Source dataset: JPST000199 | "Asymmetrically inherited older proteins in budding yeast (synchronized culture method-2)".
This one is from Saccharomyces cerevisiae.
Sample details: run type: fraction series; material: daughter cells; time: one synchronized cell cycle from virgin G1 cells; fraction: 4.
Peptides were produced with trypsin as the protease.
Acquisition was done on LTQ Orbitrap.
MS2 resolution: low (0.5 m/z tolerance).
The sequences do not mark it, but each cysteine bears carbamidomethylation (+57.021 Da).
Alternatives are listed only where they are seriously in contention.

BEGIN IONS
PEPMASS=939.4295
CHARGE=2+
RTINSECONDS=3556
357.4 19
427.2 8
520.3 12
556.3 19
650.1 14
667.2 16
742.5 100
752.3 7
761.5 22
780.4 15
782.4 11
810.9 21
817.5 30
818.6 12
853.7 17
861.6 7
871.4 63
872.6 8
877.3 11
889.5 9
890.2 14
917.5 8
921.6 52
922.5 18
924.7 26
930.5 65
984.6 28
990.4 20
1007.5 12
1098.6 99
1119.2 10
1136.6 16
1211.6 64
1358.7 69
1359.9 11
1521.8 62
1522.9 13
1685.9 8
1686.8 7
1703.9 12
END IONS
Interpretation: CPVYFINIEGEEHDR [99%]
PTMs: only the fixed ones
Formula: C82H120N22O27S
Mass error: +1.6 ppm
Bonds covered: 11 of 14
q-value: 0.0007
Source protein: Valine--tRNA ligase, mitochondrial (VAS1, P07806)
Taxon: Saccharomyces cerevisiae
Measured neutral mass: 1876.844 Da
Fragment annotation: 357.4 (b3) | 427.2 (y3) | 520.3 (b4) | 556.3 (y4) | 667.2 (b5) | 742.5 (y6) | 761.5 (y12^2) | 780.4 (b6) | 810.9 (y13^2) | 871.4 (y7) | 872.6 (y7 isotope) | 930.5 (precursor-H2O^2) | 984.6 (y8) | 990.4 (b8-NH3) | 1007.5 (b8) | 1098.6 (y9) | 1136.6 (b9) | 1211.6 (y10) | 1358.7 (y11) | 1359.9 (y11 isotope) | 1521.8 (y12) | 1522.9 (y12 isotope) | 1685.9 (b14-H2O) | 1703.9 (b14)